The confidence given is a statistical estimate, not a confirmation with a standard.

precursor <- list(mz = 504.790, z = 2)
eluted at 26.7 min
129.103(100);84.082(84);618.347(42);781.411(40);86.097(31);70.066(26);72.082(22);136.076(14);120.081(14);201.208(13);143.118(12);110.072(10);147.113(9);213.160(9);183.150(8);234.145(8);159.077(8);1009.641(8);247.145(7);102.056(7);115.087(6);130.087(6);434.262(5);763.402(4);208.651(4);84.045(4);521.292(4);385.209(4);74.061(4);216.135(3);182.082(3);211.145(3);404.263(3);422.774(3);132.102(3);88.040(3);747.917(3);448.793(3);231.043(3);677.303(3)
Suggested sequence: KVYPSSLSK
Certainty: very strong, 99%
Share of listed intensity explained: 74%
Protein's organism: Homo sapiens
Measured neutral mass: 1007.565 Da
Order not shown by the fragments: K1-V2, S6-L7
Peak assignments: 129.103 is y1-H2O | 84.082 is imm K-NH3 | 618.347 is y6 | 781.411 is y7 | 86.097 is imm L/I | 70.066 is imm P | 72.082 is imm V | 136.076 is imm Y | 147.113 is y1 | 234.145 is y2 | 130.087 is y1-NH3 | 434.262 is y4 | 763.402 is y7-H2O | 521.292 is y5 | 385.209 is int PSSL | 216.135 is y2-H2O | 211.145 is b2-NH3

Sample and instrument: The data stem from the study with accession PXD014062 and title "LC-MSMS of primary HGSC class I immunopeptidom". The sample originates from Homo sapiens. Survey of the MHC class I immunopeptidome of primary high-grade serous ovarian cancer tumors to find tumor-specific antigens, including those from non-exonic and aberrantly expressed sequences. Each tumor was analysed separately, with some tumors injected twice; there are no treatment or control groups. Sample conditions: material: ovarian tumor tissue; clinical group: high-grade serous ovarian carcinoma; extract: MHC class I immunoprecipitated peptides (W6/32). No digest: the peptides were measured without adding a protease. Instrument | Q Exactive HF.